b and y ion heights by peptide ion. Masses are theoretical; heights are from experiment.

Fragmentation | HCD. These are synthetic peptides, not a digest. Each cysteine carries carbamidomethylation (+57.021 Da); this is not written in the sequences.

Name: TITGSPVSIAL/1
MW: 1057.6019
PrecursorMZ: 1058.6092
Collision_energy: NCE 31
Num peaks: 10
203.139 16 y2
215.139 31 b2
316.187 18 b3
403.255 9 y4
460.240 44 b5
557.293 15 b6
599.376 100 y6
656.361 26 b7
743.393 15 b8
856.477 11 b9

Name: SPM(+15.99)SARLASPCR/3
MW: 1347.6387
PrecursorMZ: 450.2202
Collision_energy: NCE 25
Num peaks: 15
175.119 2 y1
185.092 15 b2
216.605 5 y3²⁺
323.652 2 b6²⁺
380.195 5 b7²⁺
415.713 10 b8²⁺
430.232 2 y7²⁺
432.202 15 y3
459.229 5 b9²⁺
465.751 15 y8²⁺
509.267 71 y9²⁺
519.234 15 y4
582.784 100 y10²⁺
590.271 5 y5
631.311 20 y11²⁺

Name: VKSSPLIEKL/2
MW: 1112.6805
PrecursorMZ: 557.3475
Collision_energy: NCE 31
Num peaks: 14
132.102 4 y1
228.171 24 b2
260.197 23 y2
315.203 6 b3
389.239 16 y3
502.324 9 y4
507.813 35 y9²⁺
612.372 4 b6
712.460 38 y6
725.456 8 b7
799.492 15 y7
854.498 11 b8
886.524 100 y8
1014.619 6 y9

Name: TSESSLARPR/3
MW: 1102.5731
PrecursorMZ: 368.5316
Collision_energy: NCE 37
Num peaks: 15
175.119 45 y1
189.087 93 b2
214.640 3 y3²⁺
250.159 13 y4²⁺
272.172 56 y2
306.701 14 y5²⁺
350.217 30 y6²⁺
393.733 100 y7²⁺
428.273 9 y3
458.254 35 y8²⁺
499.310 19 y4
501.770 43 y9²⁺
612.394 8 y5
699.426 9 y6
786.458 13 y7

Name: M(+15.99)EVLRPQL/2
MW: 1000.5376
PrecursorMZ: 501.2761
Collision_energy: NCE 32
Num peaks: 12
132.102 30 y1
260.160 2 y2
277.085 33 b2
357.213 20 y3
376.154 28 b3
435.729 5 b7²⁺
513.314 31 y4
626.398 100 y5
645.339 8 b5
725.467 91 y6
854.509 36 y7
870.450 14 b7

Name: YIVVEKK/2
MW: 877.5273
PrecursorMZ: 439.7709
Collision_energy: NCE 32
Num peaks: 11
147.113 7 y1
275.208 30 y2
277.155 31 b2
301.697 3 y5²⁺
358.239 2 y6²⁺
376.223 5 b3
404.250 18 y3
475.292 1 b4
503.319 27 y4
602.387 100 y5
715.471 14 y6